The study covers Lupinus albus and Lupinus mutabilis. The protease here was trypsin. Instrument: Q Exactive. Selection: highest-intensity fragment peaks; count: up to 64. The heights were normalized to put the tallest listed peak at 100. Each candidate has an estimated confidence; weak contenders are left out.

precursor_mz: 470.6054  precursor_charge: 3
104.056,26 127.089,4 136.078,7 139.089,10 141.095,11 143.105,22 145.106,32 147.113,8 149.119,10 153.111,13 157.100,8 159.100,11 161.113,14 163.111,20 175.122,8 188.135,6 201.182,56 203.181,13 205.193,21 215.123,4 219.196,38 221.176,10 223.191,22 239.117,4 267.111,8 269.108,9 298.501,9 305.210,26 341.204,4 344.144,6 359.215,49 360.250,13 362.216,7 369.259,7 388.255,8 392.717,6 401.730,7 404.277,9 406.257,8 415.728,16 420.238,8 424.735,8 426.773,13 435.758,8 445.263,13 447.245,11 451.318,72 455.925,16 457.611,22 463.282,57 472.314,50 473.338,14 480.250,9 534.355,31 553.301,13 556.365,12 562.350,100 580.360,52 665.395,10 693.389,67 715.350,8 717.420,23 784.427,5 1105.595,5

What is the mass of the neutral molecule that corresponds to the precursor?
Neutral mass = 3 × (m/z − 1.00728) = 1408.794 Da.

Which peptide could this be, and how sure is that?
  [iTRAQ8plex]-TGVMHEK[iTRAQ8plex] (firm, 99%)

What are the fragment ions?
451.318 is y1, 580.360 is y2, 717.420 is y3, 359.215 is y3(2+), 424.735 is y4(2+), 406.257 is b1, 463.282 is b2, 562.350 is b3, 693.389 is b4, 415.728 is b5(2+), 480.250 is b6(2+), 534.355 is a3, 665.395 is a4, 269.108 is internal MH

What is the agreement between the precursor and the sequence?
m/z (calc) = 470.6059; error = -1.0 ppm.